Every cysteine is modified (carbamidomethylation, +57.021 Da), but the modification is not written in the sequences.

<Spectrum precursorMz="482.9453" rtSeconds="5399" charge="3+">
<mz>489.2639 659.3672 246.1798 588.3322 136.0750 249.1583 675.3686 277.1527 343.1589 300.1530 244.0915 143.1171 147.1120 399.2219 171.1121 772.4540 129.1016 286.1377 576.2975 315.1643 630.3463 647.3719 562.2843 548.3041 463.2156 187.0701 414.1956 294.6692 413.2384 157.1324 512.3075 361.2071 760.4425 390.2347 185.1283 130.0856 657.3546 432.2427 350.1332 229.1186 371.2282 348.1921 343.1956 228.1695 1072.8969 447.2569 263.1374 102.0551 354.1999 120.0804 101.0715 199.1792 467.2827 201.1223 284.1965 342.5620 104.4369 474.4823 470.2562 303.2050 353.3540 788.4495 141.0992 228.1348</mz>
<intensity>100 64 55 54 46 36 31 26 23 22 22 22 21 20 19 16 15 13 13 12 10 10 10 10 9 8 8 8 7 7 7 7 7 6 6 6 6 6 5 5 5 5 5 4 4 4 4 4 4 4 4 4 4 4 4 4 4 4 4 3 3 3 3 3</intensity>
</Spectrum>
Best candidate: YLLGEVLAVGADVK
Est. probability: 0.99
Runners-up: none found
Molecular formula: C67H111N15O20
Calculated mass: 1445.8130 Da
Mass error: +0.8 ppm
Explained intensity: 85%
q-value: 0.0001
Source protein: Uncharacterized protein (AXG93_3017s1260, A0A176WJJ2)
Location: 98-111
Measured neutral mass: 1445.814 Da
Residues the ladder does not order: Y1-L2
Peak annotations: 147.1120: y1, 246.1798: y2, 361.2071: y3, 432.2427: y4, 489.2639: y5, 588.3322: y6, 294.6692: y6++, 659.3672: y7, 772.4540: y8, 277.1527: b2, 390.2347: b3, 447.2569: b4, 576.2975: b5, 675.3686: b6, 788.4495: b7, 129.1016: y1-H2O, 130.0856: y1-NH3, 228.1695: y2-H2O, 343.1956: y3-H2O, 657.3546: b6-H2O, 249.1583: a2, 548.3041: a5, 647.3719: a6, 143.1171: int(LG-CO), 157.1324: int(LA-CO), 171.1121: int(LG), 185.1283: int(LA), 187.0701: int(GE), 201.1223: int(EV-CO), 228.1348: int(AVG), 229.1186: int(EV), 244.0915: int(GAD), 284.1965: int(LLG), 286.1377: int(GEV), 300.1530: int(LGE), 343.1589: int(VGAD), 399.2219: int(LGEV), 413.2384: int(LLGE), 102.0551: immonium E, 136.0750: immonium Y

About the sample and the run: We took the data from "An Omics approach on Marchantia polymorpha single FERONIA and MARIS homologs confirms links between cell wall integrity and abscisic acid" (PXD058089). This one is from Marchantia polymorpha. Conditions of this sample: run type: fraction series; material: thallus with rhizoids; pooled conditions: Tak-1, Tak-2, Mpfer-1, Mpmri-1; extract: strong cation exchange fractionation; fraction: SCX fraction 7. Protease for the digest: trypsin. These are HCD spectra acquired on Q Exactive Plus.